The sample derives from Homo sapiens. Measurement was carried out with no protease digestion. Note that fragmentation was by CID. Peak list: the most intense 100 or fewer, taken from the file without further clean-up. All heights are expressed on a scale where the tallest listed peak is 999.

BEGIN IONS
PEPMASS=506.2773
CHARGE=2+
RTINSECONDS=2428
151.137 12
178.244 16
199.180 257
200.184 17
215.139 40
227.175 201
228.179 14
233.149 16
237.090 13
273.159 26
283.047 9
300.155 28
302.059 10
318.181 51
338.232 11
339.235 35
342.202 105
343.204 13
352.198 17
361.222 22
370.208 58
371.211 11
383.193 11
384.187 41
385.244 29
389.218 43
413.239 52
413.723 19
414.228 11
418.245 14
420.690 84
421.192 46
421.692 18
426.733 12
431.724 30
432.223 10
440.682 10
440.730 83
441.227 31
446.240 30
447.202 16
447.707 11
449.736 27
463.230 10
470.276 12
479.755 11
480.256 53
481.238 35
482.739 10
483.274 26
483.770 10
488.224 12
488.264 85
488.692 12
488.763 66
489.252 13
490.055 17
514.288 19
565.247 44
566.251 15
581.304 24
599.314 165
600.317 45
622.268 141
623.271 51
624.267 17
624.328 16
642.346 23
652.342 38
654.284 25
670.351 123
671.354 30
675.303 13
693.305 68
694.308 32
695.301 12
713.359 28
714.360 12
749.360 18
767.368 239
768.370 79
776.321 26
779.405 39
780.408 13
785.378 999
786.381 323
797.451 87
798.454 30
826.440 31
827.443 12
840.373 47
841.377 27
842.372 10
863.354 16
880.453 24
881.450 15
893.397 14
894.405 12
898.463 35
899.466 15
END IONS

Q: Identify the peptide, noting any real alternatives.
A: LLDATQHTL, 99%

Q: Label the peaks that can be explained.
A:
* 199.18 = a2
* 200.18 = a2 13C
* 215.14 = y2-18
* 227.18 = b2
* 228.18 = b2 13C
* 233.15 = y2
* 300.16 = internal-LDA
* 342.20 = b3
* 343.20 = b3 13C
* 352.20 = y3-18
* 370.21 = y3
* 371.21 = y3 13C
* 384.19 = y7-18^2
* 385.24 = a4
* 413.24 = b4
* 431.72 = b8-18^2
* 432.22 = b8-18^2 13C
* 440.73 = b8^2
* 441.23 = b8^2 13C
* 449.74 = y8^2
* 480.26 = y4-18
* 481.24 = y4-17
* 514.29 = b5
* 581.30 = y5-18
* 599.31 = y5
* 600.32 = y5 13C
* 642.35 = b6
* 652.34 = y6-18
* 670.35 = y6
* 671.35 = y6 13C
* 767.37 = y7-18
* 768.37 = y7-18 13C
* 779.41 = b7
* 780.41 = b7 13C
* 785.38 = y7
* 786.38 = y7 13C
* 880.45 = b8
* 881.45 = b8 13C
* 898.46 = y8
* 899.47 = y8 13C

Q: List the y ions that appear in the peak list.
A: y2, y3, y5, y6, y7 and y8.

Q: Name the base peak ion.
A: mz=785.378; ion=y7; description=the last 7 residues (DATQHTL), charge 1+